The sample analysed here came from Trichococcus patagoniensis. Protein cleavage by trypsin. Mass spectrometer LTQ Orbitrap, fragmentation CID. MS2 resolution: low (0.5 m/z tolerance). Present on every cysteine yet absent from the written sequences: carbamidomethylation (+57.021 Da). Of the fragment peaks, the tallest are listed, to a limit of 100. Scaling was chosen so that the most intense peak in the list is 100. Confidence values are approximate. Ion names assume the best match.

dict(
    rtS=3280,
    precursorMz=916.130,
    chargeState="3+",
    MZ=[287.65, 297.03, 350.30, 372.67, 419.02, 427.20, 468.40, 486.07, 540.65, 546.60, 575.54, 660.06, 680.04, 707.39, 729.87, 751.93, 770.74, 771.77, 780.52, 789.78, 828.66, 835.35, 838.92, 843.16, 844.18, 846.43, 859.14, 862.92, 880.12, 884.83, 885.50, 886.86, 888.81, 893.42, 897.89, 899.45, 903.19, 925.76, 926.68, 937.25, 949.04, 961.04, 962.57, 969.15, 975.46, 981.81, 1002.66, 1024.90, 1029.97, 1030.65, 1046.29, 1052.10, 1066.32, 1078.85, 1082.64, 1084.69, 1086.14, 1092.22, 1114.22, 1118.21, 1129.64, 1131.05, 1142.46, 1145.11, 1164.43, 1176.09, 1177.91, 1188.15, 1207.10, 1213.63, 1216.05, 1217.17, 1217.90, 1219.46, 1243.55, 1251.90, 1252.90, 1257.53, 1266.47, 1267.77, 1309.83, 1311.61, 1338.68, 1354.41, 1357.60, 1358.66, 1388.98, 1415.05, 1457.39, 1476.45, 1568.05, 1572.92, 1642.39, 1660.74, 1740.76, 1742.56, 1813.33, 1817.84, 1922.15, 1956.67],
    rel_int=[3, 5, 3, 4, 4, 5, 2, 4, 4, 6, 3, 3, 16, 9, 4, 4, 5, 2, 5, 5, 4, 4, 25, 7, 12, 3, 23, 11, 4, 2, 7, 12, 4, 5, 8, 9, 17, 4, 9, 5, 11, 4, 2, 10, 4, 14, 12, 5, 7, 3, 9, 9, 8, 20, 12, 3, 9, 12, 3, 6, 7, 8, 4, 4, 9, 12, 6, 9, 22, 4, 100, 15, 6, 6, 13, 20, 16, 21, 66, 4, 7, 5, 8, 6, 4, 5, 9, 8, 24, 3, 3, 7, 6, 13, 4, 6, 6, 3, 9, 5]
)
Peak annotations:
mz,ion
297.03,y3-H2O
486.07,b5
680.04,b13++
843.16,b8
844.18,y16++
862.92,b17-H2O++
903.19,y8
1052.10,b20++
1066.32,y20++
1131.05,y21++
1176.09,y11
1216.05,y23++
1251.90,b24++ or y24++
1457.39,b14
1742.56,b17
1956.67,b19
Proposed peptide: MIAGLEDISEGELVIGDTLM(+15.99)NDVAPK
Estimated probability: 99%
PTMs: oxidation on M20 | Molecular formula: C117H196N28O43S2 | Calculated mass: 2745.3452 Da | Explained intensity: 29% | Bonds covered: 12 of 25 | Species: Trichococcus patagoniensis | Order not fixed by the main ion series: M1-A3, G4-L5, D7-I8, S9-E10, G11-L13, G16-D17, N21-K26